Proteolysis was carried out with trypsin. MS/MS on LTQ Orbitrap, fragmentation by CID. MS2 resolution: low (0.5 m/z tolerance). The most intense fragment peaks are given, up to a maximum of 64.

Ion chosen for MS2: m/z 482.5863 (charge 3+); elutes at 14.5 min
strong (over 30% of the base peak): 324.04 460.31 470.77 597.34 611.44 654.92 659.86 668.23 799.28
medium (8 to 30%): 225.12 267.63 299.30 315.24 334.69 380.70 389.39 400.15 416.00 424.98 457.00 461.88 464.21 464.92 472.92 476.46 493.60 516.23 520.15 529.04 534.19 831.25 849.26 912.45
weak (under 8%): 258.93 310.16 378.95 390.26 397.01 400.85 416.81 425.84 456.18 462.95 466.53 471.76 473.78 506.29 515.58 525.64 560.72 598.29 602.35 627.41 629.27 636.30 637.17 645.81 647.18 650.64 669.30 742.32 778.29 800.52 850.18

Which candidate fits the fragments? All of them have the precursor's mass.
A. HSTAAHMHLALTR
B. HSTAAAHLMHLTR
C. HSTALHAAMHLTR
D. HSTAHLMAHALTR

Option D. Number of matched b and y ions: 11 for A, 10 for B, 14 for C and 26 for D.

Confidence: firm
Labelled peaks:
y3 +LTR 389.39
y4 +A 460.31
y5 +H 597.34
y6 +A 668.23
y6++ 334.69
y7 +M 799.28
y7++ 400.15
y8 +L 912.45
y8++ 457.00
y10++ +AH 560.72
y11++ +T 611.44
y12++ +S 654.92
b2 +HS 225.12
b5 +TAH 534.19
b5++ 267.63
b6++ +L 324.04
b7 +M 778.29
b8 +A 849.26
b9++ +H 493.60
b12++ +ALT 636.30
b6-H2O 629.27
b6-H2O++ 315.24
b7-H2O++ 380.70
a5 506.29
b5-H2O or y9-H2O++ 516.23
y3 iso1 390.26
y5 iso1 598.29
y6 iso1 669.30
b8 iso1 850.18